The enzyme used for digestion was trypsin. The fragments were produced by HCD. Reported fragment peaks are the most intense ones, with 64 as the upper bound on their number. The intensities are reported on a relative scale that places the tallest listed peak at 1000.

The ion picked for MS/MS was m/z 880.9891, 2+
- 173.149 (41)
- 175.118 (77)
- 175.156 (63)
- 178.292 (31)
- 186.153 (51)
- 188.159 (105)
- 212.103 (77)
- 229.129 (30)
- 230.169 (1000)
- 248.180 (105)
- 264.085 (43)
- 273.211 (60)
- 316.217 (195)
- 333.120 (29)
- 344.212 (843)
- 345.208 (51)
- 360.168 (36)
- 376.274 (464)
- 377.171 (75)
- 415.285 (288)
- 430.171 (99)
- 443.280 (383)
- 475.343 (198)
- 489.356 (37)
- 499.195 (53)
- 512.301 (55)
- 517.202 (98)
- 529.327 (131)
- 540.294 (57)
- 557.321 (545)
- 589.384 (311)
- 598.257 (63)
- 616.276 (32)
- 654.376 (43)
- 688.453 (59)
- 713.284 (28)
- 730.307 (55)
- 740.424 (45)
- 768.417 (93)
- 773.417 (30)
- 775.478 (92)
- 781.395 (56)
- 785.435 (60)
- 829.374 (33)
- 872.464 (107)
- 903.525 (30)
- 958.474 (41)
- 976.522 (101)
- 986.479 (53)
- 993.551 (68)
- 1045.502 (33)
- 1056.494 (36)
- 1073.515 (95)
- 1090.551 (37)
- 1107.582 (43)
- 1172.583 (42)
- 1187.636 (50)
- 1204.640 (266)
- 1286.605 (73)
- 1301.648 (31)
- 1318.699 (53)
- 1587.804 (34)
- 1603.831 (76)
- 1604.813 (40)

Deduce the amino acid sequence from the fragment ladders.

Precursor m/z 880.9891 at 2+ works out to 1759.964 Da neutral mass.

In the y series, reading runs from the C-terminus and begins at water plus a proton (19.018):
y1 376.274: +357.256 = K(+229.16)
y2 475.343: +99.069 = V
y3 589.384: +114.041 = N
y4 688.453: +99.069 = V
y5 775.478: +87.025 = S
y ion 993.551: +218.073 = perhaps A + M(+15.99), or M + S (order unknown)
y ion 1204.640: +211.089 = perhaps N + P (order unknown)
y ion 1318.699: +114.059 = N
The last y ion falls 442.27 short of MH+, which corresponds to perhaps G + R, or N + V, after taking off the terminal +229.16 (order unknown)

From a start of one proton (1.007), the b ions read from the N-terminal end:
b1 344.212: +343.205 = N with the terminal +229.16
b2 443.280: +99.068 = V
b3 557.321: +114.041 = N
b4 654.376: +97.055 = P
b5 768.417: +114.041 = N
b ion 986.479: +218.062 = perhaps A + M(+15.99), or M + S (order unknown)
b ion 1073.515: +87.036 = S
b ion 1172.583: +99.068 = V
From the final b ion to the whole peptide (MH+ minus water): 570.38 = an unresolved gap

Reading, N- to C-terminus: (tmt)-NVNPN<gap 218.062>SVNVK(tmt) (unresolved stretches are given as masses).

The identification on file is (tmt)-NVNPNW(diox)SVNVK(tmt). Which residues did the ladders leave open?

Gap 218.062 -> W(diox) (218.069)
The peptide's calculated mass is 1759.962 Da.

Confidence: 90%
Peak assignments: 376.274 is y_1 +K(tmt); 475.343 is y_2 +V; 589.384 is y_3 +N; 688.453 is y_4 +V; 775.478 is y_5 +S; 993.551 is y_6 +W(diox); 1204.640 is y_8 +PN; 1318.699 is y_9 +N; 344.212 is b_1 +(tmt)-N; 443.280 is b_2 +V; 557.321 is b_3 +N; 654.376 is b_4 +P; 768.417 is b_5 +N; 986.479 is b_6 +W(diox); 1073.515 is b_7 +S; 1172.583 is b_8 +V; 976.522 is y_6-NH3; 540.294 is b_3-NH3; 1056.494 is b_7-NH3; 316.217 is a_1; 415.285 is a_2; 529.327 is a_3; 740.424 is a_5; 872.464 is p-NH3++; 212.103 is NP internal; 333.120 is NW(diox) internal; 430.171 is PNW(diox) internal; 517.202 is PNW(diox)S internal; 730.307 is PNW(diox)SVN internal; 230.169 is whole tag